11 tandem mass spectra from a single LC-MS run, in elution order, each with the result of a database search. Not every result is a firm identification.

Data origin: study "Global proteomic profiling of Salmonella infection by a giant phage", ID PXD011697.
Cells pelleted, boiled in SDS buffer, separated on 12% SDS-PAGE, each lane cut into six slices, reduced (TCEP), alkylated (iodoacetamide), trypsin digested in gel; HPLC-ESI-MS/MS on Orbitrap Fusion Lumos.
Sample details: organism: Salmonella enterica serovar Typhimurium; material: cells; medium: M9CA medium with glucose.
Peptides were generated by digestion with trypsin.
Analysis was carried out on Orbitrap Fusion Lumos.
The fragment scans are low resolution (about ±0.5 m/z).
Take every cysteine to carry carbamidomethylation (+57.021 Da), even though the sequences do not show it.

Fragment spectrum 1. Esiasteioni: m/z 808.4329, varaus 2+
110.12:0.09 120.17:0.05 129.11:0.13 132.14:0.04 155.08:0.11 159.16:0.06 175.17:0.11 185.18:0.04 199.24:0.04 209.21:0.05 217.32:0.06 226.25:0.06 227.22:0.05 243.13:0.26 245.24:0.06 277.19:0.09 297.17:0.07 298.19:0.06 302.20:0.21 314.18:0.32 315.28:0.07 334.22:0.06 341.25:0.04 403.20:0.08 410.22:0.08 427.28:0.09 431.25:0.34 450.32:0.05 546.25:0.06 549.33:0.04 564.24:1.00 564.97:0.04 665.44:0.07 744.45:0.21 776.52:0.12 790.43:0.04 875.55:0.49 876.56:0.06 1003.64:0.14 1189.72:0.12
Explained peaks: 159.16 [imm(W)] | 175.17 [y1+] | 226.25 [b2-NH3+] | 243.13 [b2+] | 297.17 [b3-NH3+] | 314.18 [b3+] | 410.22 [b4-NH3+] | 427.28 [b4+] | 665.44 [y5+] | 875.55 [y7+] | 876.56 [y7+ isotope] | 1003.64 [y8+] | 1189.72 [y9+]
Best candidate: NQALWKPLPEYTR
Conf.: 65%
Competing matches: NQAIWKPLPEYTR, 30%
The I/L forms fit the peaks equally well.

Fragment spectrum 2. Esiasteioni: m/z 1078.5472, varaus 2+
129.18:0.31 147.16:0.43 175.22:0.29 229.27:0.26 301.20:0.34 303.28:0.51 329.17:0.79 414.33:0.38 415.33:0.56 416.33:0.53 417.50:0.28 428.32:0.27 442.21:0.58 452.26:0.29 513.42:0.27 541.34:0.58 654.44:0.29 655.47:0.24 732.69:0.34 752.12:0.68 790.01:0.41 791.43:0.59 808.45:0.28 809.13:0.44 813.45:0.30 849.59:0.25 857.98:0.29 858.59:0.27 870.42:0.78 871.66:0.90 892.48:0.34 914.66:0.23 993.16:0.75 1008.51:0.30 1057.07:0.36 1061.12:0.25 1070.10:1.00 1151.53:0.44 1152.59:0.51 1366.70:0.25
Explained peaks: 175.22 [y1+] | 301.20 [a4+] | 329.17 [b4+] | 442.21 [b5+] | 452.26 [y3+] | 513.42 [a6+] | 541.34 [b6+] | 654.44 [b7+] | 752.12 [y13++] | 791.43 [b8+] | 808.45 [y14++] | 813.45 [y6+] | 857.98 [y15++] | 870.42 [y7+] | 892.48 [b9+] | 914.66 [y16++] | 1151.53 [y10+]
Best candidate: GDGVIVLHTIGSHGPTYYNR
Conf.: 99%
Monoisotopic mass: 2155.0811 Da
Mass error: -0.6 ppm

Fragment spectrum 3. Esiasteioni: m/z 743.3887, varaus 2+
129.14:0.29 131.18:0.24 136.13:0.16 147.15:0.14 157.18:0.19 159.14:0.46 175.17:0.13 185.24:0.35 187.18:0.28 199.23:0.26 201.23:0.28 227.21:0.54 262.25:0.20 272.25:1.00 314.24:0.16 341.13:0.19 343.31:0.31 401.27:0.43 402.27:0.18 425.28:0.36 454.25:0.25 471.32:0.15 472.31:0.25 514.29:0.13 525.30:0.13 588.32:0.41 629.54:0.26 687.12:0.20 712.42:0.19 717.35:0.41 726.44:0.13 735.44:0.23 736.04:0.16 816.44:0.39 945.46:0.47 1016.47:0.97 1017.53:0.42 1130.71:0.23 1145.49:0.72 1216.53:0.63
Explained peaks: 157.18 [y1-H2O+] | 175.17 [y1+] | 341.13 [b3-NH3+] | 401.27 [y3+] | 454.25 [b4-NH3+] | 471.32 [b4+] | 514.29 [y4+] | 712.42 [b6-H2O+]
Best candidate: DNKLQMELLPER
Conf.: 45%
Competing matches: DNKLQMELIPER, 45%
The I/L forms fit the peaks equally well.

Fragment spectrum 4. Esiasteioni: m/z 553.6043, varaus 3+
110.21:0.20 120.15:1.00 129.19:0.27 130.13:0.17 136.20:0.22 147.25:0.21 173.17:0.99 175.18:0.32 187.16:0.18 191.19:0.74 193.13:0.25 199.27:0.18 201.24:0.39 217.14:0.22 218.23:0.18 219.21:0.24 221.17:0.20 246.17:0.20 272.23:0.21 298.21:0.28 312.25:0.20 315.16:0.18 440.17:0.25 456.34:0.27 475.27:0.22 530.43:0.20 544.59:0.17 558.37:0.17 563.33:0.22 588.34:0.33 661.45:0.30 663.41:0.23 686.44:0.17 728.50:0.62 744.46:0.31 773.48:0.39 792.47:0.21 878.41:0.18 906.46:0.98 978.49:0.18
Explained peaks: 120.15 [imm(F)] | 136.20 [imm(Y)] | 175.18 [y1+] | 191.19 [a2+] | 201.24 [b2-H2O+] | 219.21 [b2+] | 298.21 [y7+++] | 312.25 [y2+] | 475.27 [y3+] | 563.33 [y9++] | 588.34 [y4+] | 663.41 [y11++ or b6-H2O+] | 744.46 [y6+] | 978.49 [y8+]
Best candidate: AFDTVFSM(ox)GVLYHR
Conf.: 99%
Monoisotopic mass: 1657.7923 Da
Mass error: -0.7 ppm

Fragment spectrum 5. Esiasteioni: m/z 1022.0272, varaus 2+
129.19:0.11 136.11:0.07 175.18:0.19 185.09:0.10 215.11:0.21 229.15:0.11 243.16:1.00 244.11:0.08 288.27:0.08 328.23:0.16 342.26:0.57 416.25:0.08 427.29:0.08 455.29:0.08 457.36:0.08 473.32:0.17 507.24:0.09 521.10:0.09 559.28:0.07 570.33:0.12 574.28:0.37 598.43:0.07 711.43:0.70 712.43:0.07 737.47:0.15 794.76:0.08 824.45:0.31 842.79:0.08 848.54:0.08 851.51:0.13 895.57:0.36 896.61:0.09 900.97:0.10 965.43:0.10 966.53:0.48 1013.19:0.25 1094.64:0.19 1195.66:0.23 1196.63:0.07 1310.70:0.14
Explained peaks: 136.11 [imm(Y)] | 175.18 [y1+] | 215.11 [a2+] | 243.16 [b2+] | 288.27 [y2+] | 342.26 [b3+] | 416.25 [y3+] | 427.29 [a4+] | 473.32 [y4+] | 570.33 [b5+] | 574.28 [y5+] | 598.43 [y11++] | 711.43 [y6+] | 712.43 [y6+ isotope] | 737.47 [y13++] | 824.45 [y7+] | 848.54 [b7+] | 851.51 [y15++] | 895.57 [y8+] | 896.61 [y8+ isotope] | 900.97 [y16++] | 965.43 [y17++] | 966.53 [y9+] | 1013.19 [p-H2O++] | 1094.64 [y10+] | 1195.66 [y11+] | 1196.63 [y11+ isotope] | 1310.70 [y12+]
Best candidate: LEVLDYDTQAAIHTGQIR
Conf.: 99%
Monoisotopic mass: 2042.0433 Da
Mass error: -1.7 ppm

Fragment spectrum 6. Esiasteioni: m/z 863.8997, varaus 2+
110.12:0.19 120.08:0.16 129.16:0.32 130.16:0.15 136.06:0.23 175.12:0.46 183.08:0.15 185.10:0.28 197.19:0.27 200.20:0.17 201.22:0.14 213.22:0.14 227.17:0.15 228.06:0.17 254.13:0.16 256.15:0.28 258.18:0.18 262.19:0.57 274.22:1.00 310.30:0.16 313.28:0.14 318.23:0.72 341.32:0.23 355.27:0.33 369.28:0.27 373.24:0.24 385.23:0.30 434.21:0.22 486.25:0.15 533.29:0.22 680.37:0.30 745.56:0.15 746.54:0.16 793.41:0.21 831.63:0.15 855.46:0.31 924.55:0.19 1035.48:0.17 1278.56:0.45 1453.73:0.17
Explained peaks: 120.08 [imm(F)] | 175.12 [y1+] | 262.19 [y2+] | 318.23 [b3+] | 434.21 [y4+] | 533.29 [y5+] | 680.37 [y6+] | 793.41 [y7+] | 924.55 [y8+] | 1035.48 [y9-NH3+] | 1278.56 [y11+]
Best candidate: LGM(ox)MPEQMLFVGDSR
Conf.: 95%
Monoisotopic mass: 1725.7888 Da
Mass error: -2.3 ppm

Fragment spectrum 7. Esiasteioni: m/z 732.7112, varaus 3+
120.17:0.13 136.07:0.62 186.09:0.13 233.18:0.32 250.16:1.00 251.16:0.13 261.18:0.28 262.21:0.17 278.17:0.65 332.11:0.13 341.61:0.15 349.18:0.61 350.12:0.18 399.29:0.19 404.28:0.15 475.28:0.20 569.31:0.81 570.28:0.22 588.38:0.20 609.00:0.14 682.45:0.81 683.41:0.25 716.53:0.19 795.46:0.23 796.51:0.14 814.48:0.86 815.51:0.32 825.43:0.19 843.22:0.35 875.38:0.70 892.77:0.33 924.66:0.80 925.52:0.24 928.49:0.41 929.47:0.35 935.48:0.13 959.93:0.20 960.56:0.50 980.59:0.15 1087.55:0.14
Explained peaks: 120.17 [imm(F)] | 136.07 [imm(Y)] | 250.16 [a2+] | 261.18 [b2-NH3+] | 262.21 [y2+] | 278.17 [b2+] | 332.11 [b3-NH3+] | 349.18 [b3+] | 350.12 [b3+ isotope] | 404.28 [y4+] | 475.28 [y5+] | 588.38 [y6+] | 716.53 [y13++] | 814.48 [y8+] | 815.51 [y8+ isotope] | 875.38 [y16++] | 924.66 [y17++] | 929.47 [y9+] | 959.93 [y18++]
Best candidate: NYAVGM(ox)IFLNKDPELAAASR
Conf.: 99%
Monoisotopic mass: 2195.1045 Da
Mass error: +3.3 ppm

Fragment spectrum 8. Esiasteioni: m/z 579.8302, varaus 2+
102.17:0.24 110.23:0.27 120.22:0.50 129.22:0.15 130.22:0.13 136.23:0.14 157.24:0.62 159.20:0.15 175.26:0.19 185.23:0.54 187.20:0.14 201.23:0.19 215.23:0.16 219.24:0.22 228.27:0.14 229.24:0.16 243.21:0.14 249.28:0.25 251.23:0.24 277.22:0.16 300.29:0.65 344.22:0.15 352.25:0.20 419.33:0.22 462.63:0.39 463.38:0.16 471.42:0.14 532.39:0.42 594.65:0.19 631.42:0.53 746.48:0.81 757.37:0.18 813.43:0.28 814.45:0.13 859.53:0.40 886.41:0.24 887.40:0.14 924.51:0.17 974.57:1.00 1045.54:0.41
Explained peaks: 157.24 [a2+] | 175.26 [y1+] | 185.23 [b2+] | 300.29 [b3+] | 419.33 [y3+] | 532.39 [y4+] | 631.42 [y5+] | 746.48 [y6+] | 859.53 [y7+] | 974.57 [y8+] | 1045.54 [y9+]
Best candidate: LADLDVILMR
Conf.: 99%
Monoisotopic mass: 1157.6478 Da
Mass error: -1.7 ppm

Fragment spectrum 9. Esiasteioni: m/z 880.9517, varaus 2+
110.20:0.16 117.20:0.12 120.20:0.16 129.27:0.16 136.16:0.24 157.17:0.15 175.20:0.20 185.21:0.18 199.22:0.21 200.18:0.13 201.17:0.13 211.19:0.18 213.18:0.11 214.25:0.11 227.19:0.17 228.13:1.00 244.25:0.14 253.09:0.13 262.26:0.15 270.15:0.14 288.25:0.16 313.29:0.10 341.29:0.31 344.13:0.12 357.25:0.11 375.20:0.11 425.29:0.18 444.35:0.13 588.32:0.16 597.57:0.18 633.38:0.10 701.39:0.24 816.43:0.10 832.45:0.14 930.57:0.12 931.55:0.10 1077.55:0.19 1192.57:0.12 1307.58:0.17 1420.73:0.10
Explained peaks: 110.20 [imm(H)] | 120.20 [imm(F)] | 136.16 [imm(Y)] | 157.17 [y1-H2O+] | 175.20 [y1+] | 211.19 [b2-NH3+] | 228.13 [b2+] | 270.15 [y2-H2O+] | 288.25 [y2+] | 313.29 [a3+] | 341.29 [b3+] | 425.29 [y3+] | 588.32 [y4+] | 701.39 [y5+] | 816.43 [y6+] | 930.57 [y7+] | 1077.55 [y8+] | 1192.57 [y9+] | 1307.58 [y10+] | 1420.73 [y11+]
Best candidate: VQILDDFNDLYHLR
Conf.: 99%
Monoisotopic mass: 1759.8893 Da
Mass error: -0.3 ppm

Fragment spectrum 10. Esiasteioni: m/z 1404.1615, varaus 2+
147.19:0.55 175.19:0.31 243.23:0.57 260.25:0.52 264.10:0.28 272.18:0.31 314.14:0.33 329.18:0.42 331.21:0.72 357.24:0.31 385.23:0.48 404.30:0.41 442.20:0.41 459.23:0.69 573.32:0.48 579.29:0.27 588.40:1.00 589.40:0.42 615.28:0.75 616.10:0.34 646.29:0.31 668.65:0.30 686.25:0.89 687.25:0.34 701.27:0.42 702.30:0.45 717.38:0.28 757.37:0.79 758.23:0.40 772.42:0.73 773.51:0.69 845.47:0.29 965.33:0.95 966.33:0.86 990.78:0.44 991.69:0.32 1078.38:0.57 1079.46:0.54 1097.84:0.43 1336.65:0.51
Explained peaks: 147.19 [y1+] | 260.25 [y2+] | 272.18 [b2+] | 331.21 [y3+] | 357.24 [a3+] | 385.23 [b3+] | 459.23 [y4+] | 588.40 [y5+] | 589.40 [y5+ isotope] | 615.28 [b5+] | 616.10 [b5+ isotope] | 668.65 [b13++] | 686.25 [b6+] | 687.25 [b6+ isotope] | 701.27 [y6+] | 757.37 [b7+] | 758.23 [b7+ isotope] | 772.42 [y7+] | 965.33 [b9+] | 990.78 [y19++] | 1078.38 [b10+]
Best candidate: (pyro)-QCIDDAAAHLSAVAQGDDVDAIEQAIK
Conf.: 99%
Monoisotopic mass: 2806.3080 Da
Mass error: +0.2 ppm

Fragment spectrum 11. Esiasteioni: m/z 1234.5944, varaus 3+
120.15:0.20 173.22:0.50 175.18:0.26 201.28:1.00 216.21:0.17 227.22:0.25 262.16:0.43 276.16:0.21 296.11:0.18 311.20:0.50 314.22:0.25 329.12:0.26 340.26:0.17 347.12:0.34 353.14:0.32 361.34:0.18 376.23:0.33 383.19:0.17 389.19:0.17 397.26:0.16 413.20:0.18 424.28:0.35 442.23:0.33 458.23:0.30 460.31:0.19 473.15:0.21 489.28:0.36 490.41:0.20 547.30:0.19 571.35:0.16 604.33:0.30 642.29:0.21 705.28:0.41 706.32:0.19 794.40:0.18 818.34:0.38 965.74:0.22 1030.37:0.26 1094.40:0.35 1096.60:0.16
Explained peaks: 120.15 [imm(F)] | 173.22 [a2+] | 175.18 [y1+] | 201.28 [b2+] | 262.16 [y2+] | 296.11 [b3-H2O+] | 314.22 [b3+] | 353.14 [b4-H2O+ or y6++] | 376.23 [y3+] | 424.28 [b5-H2O+] | 442.23 [b5+] | 489.28 [y4+] | 571.35 [b6-H2O+] | 604.33 [y5+] | 642.29 [b7-H2O+] | 705.28 [y6+] | 706.32 [y6+ isotope] | 818.34 [y7+] | 1094.40 [y9+]
Best candidate: SLIGAFAGSNPAAFHAQDGSGYQFLVEM(ox)LTDLNSR isolated at M+1
Conf.: 60%
Competing matches: SLIGAFAGSNPAAFHAEDGSGYQFLVEM(ox)LTDLNSR, 25%
Different peptides fit this precursor.